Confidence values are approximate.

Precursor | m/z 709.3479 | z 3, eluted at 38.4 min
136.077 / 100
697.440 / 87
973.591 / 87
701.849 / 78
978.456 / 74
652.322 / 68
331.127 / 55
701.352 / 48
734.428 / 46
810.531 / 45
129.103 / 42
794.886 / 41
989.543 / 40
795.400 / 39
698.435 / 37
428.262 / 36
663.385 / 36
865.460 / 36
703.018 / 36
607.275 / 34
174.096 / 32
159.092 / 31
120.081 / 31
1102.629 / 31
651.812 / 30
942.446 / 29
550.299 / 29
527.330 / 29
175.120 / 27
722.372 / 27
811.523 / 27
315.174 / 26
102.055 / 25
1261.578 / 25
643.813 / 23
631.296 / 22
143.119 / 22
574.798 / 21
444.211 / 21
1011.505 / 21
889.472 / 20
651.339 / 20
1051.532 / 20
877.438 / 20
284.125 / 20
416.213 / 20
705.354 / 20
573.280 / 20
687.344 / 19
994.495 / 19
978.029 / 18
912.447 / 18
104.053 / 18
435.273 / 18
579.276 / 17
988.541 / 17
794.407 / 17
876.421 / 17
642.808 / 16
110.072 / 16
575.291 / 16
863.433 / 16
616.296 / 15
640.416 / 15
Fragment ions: 175.120 is y1; 435.273 is y3; 550.299 is y4; 663.385 is y5; 734.428 is y6; 865.460 is y7; 994.495 is y8; 1051.532 is y9; 574.798 is y10++; 863.433 is b7; 978.456 is b8; 1261.578 is b11; 631.296 is b11++; 120.081 is b2-NH3++; 284.125 is PGE internal; 102.055 is imm. E; 104.053 is imm. M; 136.077 is imm. Y
Suggested sequence: VRISYEDDPGEMALDFIR
Conf.: 99%
Modified residues: none
Molecular formula: C93H144N24O31S
Calculated monoisotopic mass: 2125.0150 Da
Matched intensity: 29%
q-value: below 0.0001
Protein match: RNA-binding protein KhpB (khpB, A0A8S0W1S5)
Location: 53-70
Neutral mass: 2125.022 Da
Residues whose order the peaks leave open: V1-D7, F16-I17

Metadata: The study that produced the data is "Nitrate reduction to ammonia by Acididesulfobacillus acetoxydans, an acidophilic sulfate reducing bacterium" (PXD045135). The biological material was derived from Acididesulfobacillus acetoxydans. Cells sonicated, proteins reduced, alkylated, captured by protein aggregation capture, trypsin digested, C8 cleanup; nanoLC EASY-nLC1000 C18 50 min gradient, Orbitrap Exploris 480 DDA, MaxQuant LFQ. Sample conditions: strain: DSM 29876; material: cells; medium: anoxic basal medium with glycerol and yeast extract; time: mid-exponential phase; treatment: nitrate as electron acceptor (20 mM nitrate). Protein digestion was performed with trypsin. Instrument: Orbitrap Exploris 480; fragmentation: HCD.